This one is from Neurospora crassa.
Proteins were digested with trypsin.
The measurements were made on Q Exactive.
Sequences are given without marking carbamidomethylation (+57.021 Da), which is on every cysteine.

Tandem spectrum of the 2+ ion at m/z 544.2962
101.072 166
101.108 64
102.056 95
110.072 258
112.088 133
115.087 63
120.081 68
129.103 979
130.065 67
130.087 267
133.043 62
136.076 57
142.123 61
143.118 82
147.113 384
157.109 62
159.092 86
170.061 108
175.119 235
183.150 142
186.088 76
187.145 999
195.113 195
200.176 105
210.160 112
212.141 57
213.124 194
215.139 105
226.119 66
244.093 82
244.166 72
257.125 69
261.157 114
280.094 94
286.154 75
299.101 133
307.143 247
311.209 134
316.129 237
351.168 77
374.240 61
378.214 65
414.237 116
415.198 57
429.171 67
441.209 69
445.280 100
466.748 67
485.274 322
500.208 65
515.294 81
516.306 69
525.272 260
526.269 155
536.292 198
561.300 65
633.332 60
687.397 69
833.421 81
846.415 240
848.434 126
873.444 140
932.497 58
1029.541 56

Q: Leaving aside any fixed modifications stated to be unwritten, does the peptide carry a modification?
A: Nope.

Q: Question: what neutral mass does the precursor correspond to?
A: Computed: 1086.578 Da. Method: (m/z − 1.00728) × 2.

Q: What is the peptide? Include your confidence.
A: TIDQNAALNK (confidence 90%)

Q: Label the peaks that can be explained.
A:
187.145,a2
129.103,y1-18
147.113,y1
130.087,y1-17
101.072,Q immonium
873.444,y8
261.157,y2
215.139,b2
445.280,y4
257.125,int NAA
429.171,int DQNA
101.108,K immonium
374.240,y3

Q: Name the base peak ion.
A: Identity of m/z 187.145: a2 - the first 2 residues (TI), charge 1+, minus CO.

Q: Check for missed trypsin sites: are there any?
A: No site was missed.